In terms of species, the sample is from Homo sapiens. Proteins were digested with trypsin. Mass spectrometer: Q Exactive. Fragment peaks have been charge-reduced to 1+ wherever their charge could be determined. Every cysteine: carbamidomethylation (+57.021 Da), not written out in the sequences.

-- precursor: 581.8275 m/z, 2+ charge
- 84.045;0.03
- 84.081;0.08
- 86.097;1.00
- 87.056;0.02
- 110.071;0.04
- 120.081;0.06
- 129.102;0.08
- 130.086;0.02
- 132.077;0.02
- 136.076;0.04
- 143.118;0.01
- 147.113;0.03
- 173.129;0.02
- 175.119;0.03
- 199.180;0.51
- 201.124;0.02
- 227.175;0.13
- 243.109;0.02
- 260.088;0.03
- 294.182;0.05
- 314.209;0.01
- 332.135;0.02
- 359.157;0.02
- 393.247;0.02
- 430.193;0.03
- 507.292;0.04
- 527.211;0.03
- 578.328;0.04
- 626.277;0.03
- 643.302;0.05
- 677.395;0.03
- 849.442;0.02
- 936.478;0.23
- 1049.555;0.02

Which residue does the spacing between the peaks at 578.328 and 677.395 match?
A residue mass of 99.068, that of valine (V), matches the observed gap of 99.067.

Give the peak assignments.
y1 +K 147.11 | y2 +F 294.18 | y3 +V 393.25 | y4 +N 507.29 | y5 +A 578.33 | y6 +V 677.40 | y8 +GD 849.44 | y9 +S 936.48 | y10 +I 1049.56 | b2 +II 227.18 | b3 +S 314.21 | y1-18 129.10 | y1-17 130.09 | a2 199.18 | int(IS-28) 173.13 | int(IS) 201.12 | int(SGD) 260.09 | int(SGDV) 359.16 | imm(K-17) 84.08 | imm(L/I) 86.10 | imm(N) 87.06 | imm(F) 120.08

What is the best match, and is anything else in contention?
IISGDVANVFK
Match confidence: 0.99